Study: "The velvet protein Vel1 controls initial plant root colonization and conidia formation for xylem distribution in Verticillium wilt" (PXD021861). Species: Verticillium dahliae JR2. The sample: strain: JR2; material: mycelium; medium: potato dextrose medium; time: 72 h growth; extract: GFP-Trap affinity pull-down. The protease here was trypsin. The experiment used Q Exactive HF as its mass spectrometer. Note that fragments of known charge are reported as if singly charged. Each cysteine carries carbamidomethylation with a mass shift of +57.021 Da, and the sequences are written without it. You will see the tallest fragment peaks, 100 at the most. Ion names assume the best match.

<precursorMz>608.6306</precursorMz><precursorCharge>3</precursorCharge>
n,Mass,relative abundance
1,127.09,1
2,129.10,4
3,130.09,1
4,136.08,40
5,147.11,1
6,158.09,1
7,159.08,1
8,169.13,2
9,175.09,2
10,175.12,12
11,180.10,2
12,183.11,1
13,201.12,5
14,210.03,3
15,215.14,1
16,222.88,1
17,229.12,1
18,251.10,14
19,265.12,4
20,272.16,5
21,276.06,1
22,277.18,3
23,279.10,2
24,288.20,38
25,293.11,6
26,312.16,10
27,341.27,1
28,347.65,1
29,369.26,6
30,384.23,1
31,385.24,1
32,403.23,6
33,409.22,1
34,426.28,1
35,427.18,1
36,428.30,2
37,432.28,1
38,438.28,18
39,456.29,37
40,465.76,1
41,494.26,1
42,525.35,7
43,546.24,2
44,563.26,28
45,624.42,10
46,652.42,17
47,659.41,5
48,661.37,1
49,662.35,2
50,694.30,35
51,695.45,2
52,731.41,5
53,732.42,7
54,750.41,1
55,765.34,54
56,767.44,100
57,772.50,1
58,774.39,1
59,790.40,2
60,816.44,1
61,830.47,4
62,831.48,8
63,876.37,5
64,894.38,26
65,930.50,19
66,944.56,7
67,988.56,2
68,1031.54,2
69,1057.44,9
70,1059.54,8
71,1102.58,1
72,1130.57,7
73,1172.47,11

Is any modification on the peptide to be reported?
No, there is none to report.

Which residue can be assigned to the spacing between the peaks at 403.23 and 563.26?
Taking the difference yields 160.03, in agreement with cysteine (C) with carbamidomethylation, residue mass 160.03.

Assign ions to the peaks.
175.12 = y1 +R, 288.20 = y2 +L, 403.23 = y3 +D, 563.26 = y4 +C, 694.30 = y5 +M, 347.65 = y5++, 765.34 = y6 +A, 894.38 = y7 +E, 1057.44 = y8 +Y, 1172.47 = y9 +D, 369.26 = b3 +RVL, 456.29 = b4 +S, 277.18 = b5++ +P, 652.42 = b6 +V, 767.44 = b7 +D, 384.23 = b7++, 930.50 = b8 +Y, 465.76 = b8++, 1059.54 = b9 +E, 1130.57 = b10 +A, 158.09 = y1-NH3, 546.24 = y4-NH3, 876.37 = y7-H2O, 438.28 = b4-H2O, 750.41 = b7-NH3, 341.27 = a3, 428.30 = a4, 624.42 = a6, 183.11 = int(LS-H2O), 201.12 = int(LS), 229.12 = int(DL), 251.10 = int(DY-CO), 265.12 = int(YE-CO), 276.06 = int(CD), 279.10 = int(DY), 293.11 = int(YE), 312.16 = int(PVD), 136.08 = immonium Y

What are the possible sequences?
RVLSPVDYEAMCDLR
Conf.: secure, 99%

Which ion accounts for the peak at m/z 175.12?
m/z 175.12 is assigned as y1, that is, the last residue (R), charge 1+.

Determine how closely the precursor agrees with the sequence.
Computed m/z 608.6308, giving -0.3 ppm error.